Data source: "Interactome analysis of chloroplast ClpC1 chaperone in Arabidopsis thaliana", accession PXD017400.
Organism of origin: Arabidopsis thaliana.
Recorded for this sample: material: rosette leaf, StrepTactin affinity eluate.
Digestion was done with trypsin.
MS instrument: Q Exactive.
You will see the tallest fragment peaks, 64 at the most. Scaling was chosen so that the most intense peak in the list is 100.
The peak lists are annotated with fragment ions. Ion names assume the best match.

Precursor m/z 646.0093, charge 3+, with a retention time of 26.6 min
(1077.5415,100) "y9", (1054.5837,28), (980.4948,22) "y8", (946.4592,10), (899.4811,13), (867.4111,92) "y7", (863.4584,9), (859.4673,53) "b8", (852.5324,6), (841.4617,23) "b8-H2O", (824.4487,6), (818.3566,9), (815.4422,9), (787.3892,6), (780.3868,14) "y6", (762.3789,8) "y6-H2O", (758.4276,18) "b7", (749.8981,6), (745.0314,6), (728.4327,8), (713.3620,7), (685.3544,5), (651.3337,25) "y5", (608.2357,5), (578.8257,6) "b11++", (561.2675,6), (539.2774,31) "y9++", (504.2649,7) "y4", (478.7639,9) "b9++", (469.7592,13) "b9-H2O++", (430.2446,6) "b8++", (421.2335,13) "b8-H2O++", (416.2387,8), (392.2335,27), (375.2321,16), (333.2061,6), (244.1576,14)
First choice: KGLKEAMTPLSEFEDKL 90%
Modified residues: none
Chemical formula: C86H142N20O28S
Monoisotopic mass: 1935.0023 Da
Precursor error: +1.9 ppm
Share of listed intensity explained: 68%
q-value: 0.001
Stretches of unproven order: K1-M7, E14-L17